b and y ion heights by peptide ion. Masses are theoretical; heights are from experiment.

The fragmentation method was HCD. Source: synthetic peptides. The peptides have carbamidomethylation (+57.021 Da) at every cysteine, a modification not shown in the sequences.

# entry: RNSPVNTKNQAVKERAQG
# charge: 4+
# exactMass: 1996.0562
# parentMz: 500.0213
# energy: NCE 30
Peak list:
228.122 0.150 <b4++>
344.690 0.100 <y6++>
358.183 0.800 <b3>
431.236 0.050 <y4>
443.913 0.150 <y12+++>
481.927 0.150 <y13+++>
506.270 0.050 <b9++>
550.794 0.300 <y10++>
554.305 0.400 <b5>
560.279 0.250 <y5>
570.299 0.150 <b10++>
605.818 0.150 <b11++>
614.841 0.300 <y11++>
665.365 0.450 <y12++>
668.347 0.150 <b6>
688.374 0.450 <y6>
722.387 1.000 <y13++>
769.395 0.100 <b7>
787.442 0.150 <y7>
858.479 0.050 <y8>
//

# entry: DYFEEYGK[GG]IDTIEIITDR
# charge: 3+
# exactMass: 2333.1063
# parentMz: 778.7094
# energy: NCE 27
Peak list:
175.119 0.110 <y1>
252.642 0.020 <y4++>
279.098 0.370 <b2>
290.146 0.060 <y2>
309.184 0.010 <y5++>
391.194 0.330 <y3>
426.166 0.150 <b3>
430.248 0.010 <y7++>
480.772 0.010 <y8++>
504.278 0.560 <y4>
555.209 0.110 <b4>
573.741 0.020 <b8++>
617.362 0.540 <y5>
684.251 0.130 <b5>
687.796 0.020 <b10++>
715.896 0.050 <y11++>
738.320 0.100 <b11++>
744.407 0.180 <y12++>
746.404 1.000 <y6>
825.938 0.200 <y13++>
847.314 0.080 <b6>
859.488 0.200 <y7>
890.460 0.120 <y14++>
904.336 0.020 <b7>
954.981 0.150 <y15++>
960.536 0.210 <y8>
1028.515 0.200 <y16++>
1075.563 0.380 <y9>
1146.474 0.110 <b8>
1188.647 0.210 <y10>
1259.558 0.050 <b9>
1374.585 0.030 <b10>
1475.633 0.060 <b11>
1487.806 0.040 <y12>
1717.759 0.020 <b13>
//

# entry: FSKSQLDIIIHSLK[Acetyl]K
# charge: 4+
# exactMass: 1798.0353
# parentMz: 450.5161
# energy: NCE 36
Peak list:
147.113 0.180 <y1>
235.108 0.070 <b2>
317.218 0.690 <y2>
327.700 0.630 <y5++>
363.203 0.030 <b3>
384.242 0.200 <y6++>
430.302 0.280 <y3>
440.784 0.180 <y7++>
450.235 0.350 <b4>
497.326 0.080 <y8++>
517.334 0.860 <y4>
554.840 0.040 <y9++>
578.293 0.150 <b5>
611.382 0.030 <y10++>
654.393 1.000 <y5>
718.927 0.030 <y12++>
767.477 0.610 <y6>
806.404 0.040 <b7>
880.561 0.300 <y7>
993.646 0.080 <y8>
1108.672 0.170 <y9>
1221.757 0.140 <y10>
//

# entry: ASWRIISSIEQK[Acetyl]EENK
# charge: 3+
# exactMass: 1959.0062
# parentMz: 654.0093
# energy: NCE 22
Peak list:
131.081 0.020 <y2++>
147.113 0.160 <y1>
159.076 0.030 <b2>
261.156 0.210 <y2>
345.177 0.040 <y5++>
364.216 0.150 <b6++>
390.198 0.200 <y3>
407.732 0.100 <b7++>
409.206 0.230 <y6++>
451.248 0.140 <b8++>
473.727 0.320 <y7++>
507.790 0.200 <b9++>
519.241 0.430 <y4>
530.269 0.160 <y8++>
572.311 0.460 <b10++>
573.786 0.120 <y9++>
614.341 0.150 <b5>
617.302 0.160 <y10++>
636.341 0.300 <b11++>
689.346 0.550 <y5>
721.394 0.430 <b12++>
727.425 0.400 <b6>
785.915 0.190 <b13++>
814.457 0.180 <b7>
817.405 0.640 <y6>
850.436 0.220 <b14++>
901.489 0.760 <b8>
907.458 0.110 <b15++>
946.448 1.000 <y7>
1014.573 0.510 <b9>
1059.532 0.080 <y8>
1143.616 0.210 <b10>
1146.564 0.040 <y9>
1233.596 0.100 <y10>
1271.674 0.080 <b11>
//

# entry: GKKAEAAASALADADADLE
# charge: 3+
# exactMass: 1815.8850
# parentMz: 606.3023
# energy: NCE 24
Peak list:
148.060 0.550 <y1>
261.145 0.170 <y2>
364.208 0.020 <b8++>
376.171 0.020 <y3>
407.725 0.020 <b9++>
443.243 0.050 <b10++>
499.785 0.100 <b11++>
535.304 0.080 <b12++>
585.336 0.010 <b6>
592.817 0.080 <b13++>
628.336 0.060 <b14++>
656.373 0.020 <b7>
685.849 0.150 <b15++>
721.368 0.090 <b16++>
727.410 0.030 <b8>
778.881 1.000 <b17++>
814.442 0.010 <b9>
819.337 0.010 <y8>
835.423 0.450 <b18++>
885.479 0.020 <b10>
998.563 0.020 <b11>
//

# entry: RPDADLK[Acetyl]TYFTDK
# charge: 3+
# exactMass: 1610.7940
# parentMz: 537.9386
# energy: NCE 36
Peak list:
147.113 0.280 <y1>
254.161 0.100 <b2>
262.140 0.230 <y2>
363.187 0.410 <y3>
369.188 0.190 <b3>
440.225 0.100 <b4>
470.248 0.030 <b8++>
472.740 0.020 <y7++>
510.256 0.420 <y4>
555.252 1.000 <b5>
668.336 0.340 <b6>
673.319 0.260 <y5>
774.367 0.610 <y6>
838.442 0.110 <b7>
944.472 0.080 <y7>
//

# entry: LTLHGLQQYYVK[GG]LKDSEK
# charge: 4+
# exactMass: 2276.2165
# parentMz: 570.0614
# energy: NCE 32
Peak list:
147.113 0.300 <y1>
215.139 0.170 <b2>
276.155 0.040 <y2>
363.187 0.250 <y3>
382.227 0.140 <b7++>
446.256 0.110 <b8++>
462.914 0.040 <y10+++>
465.282 0.090 <b4>
478.214 0.210 <y4>
481.269 0.260 <y7++>
522.303 0.240 <b5>
530.803 0.600 <y8++>
606.309 0.280 <y5>
612.335 1.000 <y9++>
635.388 0.270 <b6>
650.674 0.250 <y15+++>
688.369 0.130 <y16+++>
693.867 0.590 <y10++>
711.044 0.130 <b17+++>
719.393 0.430 <y6>
722.051 0.140 <y17+++>
757.896 0.180 <y11++>
763.446 0.340 <b7>
891.505 0.220 <b8>
906.978 0.130 <y14++>
961.531 0.460 <y7>
975.508 0.090 <y15++>
1060.600 0.260 <y8>
1223.663 0.110 <y9>
//

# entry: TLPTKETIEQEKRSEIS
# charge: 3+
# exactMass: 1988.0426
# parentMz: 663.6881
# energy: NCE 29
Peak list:
215.139 0.176 <b2>
488.757 0.015 <y8++>
553.278 0.015 <y9++>
591.310 0.029 <y5>
660.344 0.044 <y11++>
670.377 0.029 <b6>
719.405 0.029 <y6>
724.865 0.073 <y12++>
788.912 0.147 <y13++>
821.444 0.029 <b14++>
839.436 0.147 <y14++>
848.447 0.029 <y7>
887.963 1.000 <y15++>
976.506 0.029 <y8>
1105.548 0.029 <y9>
1319.680 0.015 <y11>
//

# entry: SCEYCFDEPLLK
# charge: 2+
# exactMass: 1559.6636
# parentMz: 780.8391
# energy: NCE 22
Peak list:
147.113 0.320 <y1>
248.070 0.590 <b2>
377.113 0.720 <b3>
470.334 0.460 <y4>
540.176 0.400 <b4>
599.376 0.210 <y5>
700.207 0.170 <b5>
714.403 0.520 <y6>
847.275 0.190 <b6>
861.472 0.710 <y7>
1021.502 1.000 <y8>
1184.566 0.790 <y9>
1313.608 0.760 <y10>
1414.565 0.200 <b11>
//

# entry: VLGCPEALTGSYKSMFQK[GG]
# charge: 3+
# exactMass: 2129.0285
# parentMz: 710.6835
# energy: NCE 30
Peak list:
213.160 0.650 <b2>
261.156 0.640 <y1>
270.181 0.150 <b3>
389.214 0.140 <y2>
430.212 0.120 <b4>
536.283 0.140 <y3>
645.811 0.070 <y10++>
667.323 0.050 <y4>
727.344 0.060 <b7>
737.872 0.080 <y12++>
754.355 0.130 <y5>
802.393 0.100 <y13++>
840.428 0.050 <b8>
850.919 1.000 <y14++>
882.450 0.120 <y6>
930.935 0.090 <y15++>
959.445 0.180 <y16++>
1045.514 0.070 <y7>
1132.546 0.060 <y8>
1189.567 0.350 <y9>
1290.615 0.370 <y10>
1403.699 0.050 <y11>
1474.736 0.060 <y12>
//

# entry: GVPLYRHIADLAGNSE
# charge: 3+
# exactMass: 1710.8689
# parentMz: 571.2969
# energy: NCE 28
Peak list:
148.060 1.000 <y1>
157.097 0.281 <b2>
235.092 0.910 <y2>
254.150 0.034 <b3>
349.135 0.034 <y3>
367.234 0.022 <b4>
406.157 0.022 <y4>
412.232 0.034 <b7++>
468.774 0.067 <b8++>
477.194 0.022 <y5>
504.293 0.056 <b9++>
530.297 0.045 <b5>
561.806 0.449 <b10++>
618.348 0.528 <b11++>
653.867 0.652 <b12++>
682.378 0.753 <b13++>
686.398 0.034 <b6>
739.399 0.955 <b14++>
778.397 0.214 <y14++>
782.915 0.494 <b15++>
823.457 0.034 <b7>
936.541 0.056 <b8>
1007.578 0.034 <b9>
1122.605 0.045 <b10>
1235.690 0.022 <b11>
1306.727 0.011 <b12>
//

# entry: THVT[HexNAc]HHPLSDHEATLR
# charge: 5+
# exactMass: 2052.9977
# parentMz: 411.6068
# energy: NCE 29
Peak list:
175.119 0.380 <y1>
239.114 0.650 <b2>
288.203 0.050 <y2>
338.182 0.260 <b3>
363.698 0.230 <y6++>
380.200 0.290 <y10+++>
389.251 0.200 <y3>
421.212 0.080 <y7++>
425.886 0.070 <y11+++>
460.288 0.700 <y4>
464.728 0.330 <y8++>
471.573 0.070 <y12+++>
521.270 0.220 <y9++>
563.786 0.150 <b8++>
569.796 1.000 <y10++>
589.330 0.520 <y5>
638.326 0.050 <y11++>
726.389 0.250 <y6>
841.416 0.060 <y7>
928.448 0.320 <y8>
//

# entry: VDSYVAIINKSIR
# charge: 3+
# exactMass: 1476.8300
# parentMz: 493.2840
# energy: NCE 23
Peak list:
175.119 0.010 <y1>
215.103 0.370 <b2>
302.135 0.050 <b3>
365.732 0.020 <y6++>
375.235 0.020 <y3>
422.274 0.030 <y7++>
457.793 0.160 <y8++>
465.198 0.020 <b4>
507.327 0.320 <y9++>
588.859 0.140 <y10++>
617.373 0.030 <y5>
632.375 1.000 <y11++>
689.888 0.660 <y12++>
730.457 0.030 <y6>
843.541 0.020 <y7>
914.578 0.030 <y8>
//

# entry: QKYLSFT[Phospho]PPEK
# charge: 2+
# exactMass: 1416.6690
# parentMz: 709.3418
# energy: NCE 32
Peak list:
147.113 0.090 <y1>
373.208 0.100 <y3>
420.224 0.110 <b3>
470.261 1.000 <y4>
798.343 0.070 <y6>
885.375 0.300 <y7>
998.459 0.190 <y8>
1161.523 0.220 <y9>
//